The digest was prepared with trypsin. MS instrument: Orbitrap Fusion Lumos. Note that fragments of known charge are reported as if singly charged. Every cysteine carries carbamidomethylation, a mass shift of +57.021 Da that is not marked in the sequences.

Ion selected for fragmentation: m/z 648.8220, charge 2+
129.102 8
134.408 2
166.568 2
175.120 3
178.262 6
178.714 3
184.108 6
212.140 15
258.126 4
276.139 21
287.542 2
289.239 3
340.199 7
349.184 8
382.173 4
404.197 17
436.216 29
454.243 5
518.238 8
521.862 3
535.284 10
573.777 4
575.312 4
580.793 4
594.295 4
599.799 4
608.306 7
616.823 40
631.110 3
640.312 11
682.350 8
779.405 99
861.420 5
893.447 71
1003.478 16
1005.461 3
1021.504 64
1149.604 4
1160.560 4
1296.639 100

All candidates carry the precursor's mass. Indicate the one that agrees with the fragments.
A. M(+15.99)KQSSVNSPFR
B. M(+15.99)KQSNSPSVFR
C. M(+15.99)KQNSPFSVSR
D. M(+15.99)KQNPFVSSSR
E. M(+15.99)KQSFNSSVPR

D

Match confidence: 0.99
Fragment matches:
y1: 175.12
b2-CH4SO: 212.14
b2-H2O: 258.13
b2: 276.14
b3-CH4SO: 340.20
y3: 349.18
b3: 404.20
y4: 436.22
b4-CH4SO: 454.24
b4: 518.24
y5: 535.28
y10²⁺: 575.31
precursor-CH4SO²⁺: 616.82
precursor-NH3²⁺: 640.31
y6: 682.35
y7: 779.41
b7: 861.42
y8: 893.45
y9: 1021.50
y10: 1149.60
precursor: 1296.64